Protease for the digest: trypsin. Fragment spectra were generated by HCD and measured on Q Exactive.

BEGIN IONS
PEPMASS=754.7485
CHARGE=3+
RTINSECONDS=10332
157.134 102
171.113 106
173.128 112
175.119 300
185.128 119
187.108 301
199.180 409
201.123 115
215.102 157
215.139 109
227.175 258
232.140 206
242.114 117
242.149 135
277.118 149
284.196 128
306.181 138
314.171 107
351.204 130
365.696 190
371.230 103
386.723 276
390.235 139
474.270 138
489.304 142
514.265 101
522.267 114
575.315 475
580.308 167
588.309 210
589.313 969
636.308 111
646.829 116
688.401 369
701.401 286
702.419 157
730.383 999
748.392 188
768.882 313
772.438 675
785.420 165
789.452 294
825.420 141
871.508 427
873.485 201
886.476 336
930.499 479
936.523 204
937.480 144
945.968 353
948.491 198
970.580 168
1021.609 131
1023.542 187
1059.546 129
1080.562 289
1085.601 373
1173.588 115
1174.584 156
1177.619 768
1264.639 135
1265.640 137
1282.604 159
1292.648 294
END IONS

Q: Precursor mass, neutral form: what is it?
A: 2261.224 Da, the result of (m/z minus 1.00728) times 3.

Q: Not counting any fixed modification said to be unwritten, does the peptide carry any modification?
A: Yes, it bears oxidation on M2.

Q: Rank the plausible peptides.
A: KM(+15.99)LAQLAVVDPGSFSNVVATAK [90%]

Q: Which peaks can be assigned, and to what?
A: 589.313 y12 2+ | 1177.619 y12 | 772.438 b7 | 871.508 b8 | 1085.601 b10 | 187.108 y4-NH3 2+ | 789.452 y8 | 1292.648 y13 | 1080.562 y11 | 701.401 b6 | 386.723 b7 2+ | 936.523 y9 | 1023.542 y10 | 970.580 b9 | 580.308 y12-H2O 2+ | 702.419 y7 | 215.102 internal-VD | 489.304 y5 | 390.235 y4 | 242.149 internal-QL | 1021.609 b10-CH4SO | 351.204 b6 2+ | 185.128 internal-LA | 242.114 internal-PGS | 646.829 y13 2+ | 201.123 y2-NH3 | 314.171 internal-VVD | 171.113 internal-AV | 157.134 internal-LA-CO
Apparently also in the isolation window: LIGSPPGYVGFNEGGQLTEAVR [z=3] - 175.119 y1 | 227.175 b2 | 284.196 b3 | 371.230 b4 | 474.270 y4 | 575.315 y5 | 688.401 y6 | 785.420 b8 | 930.499 y9 | 1059.546 y10 | 1173.588 y11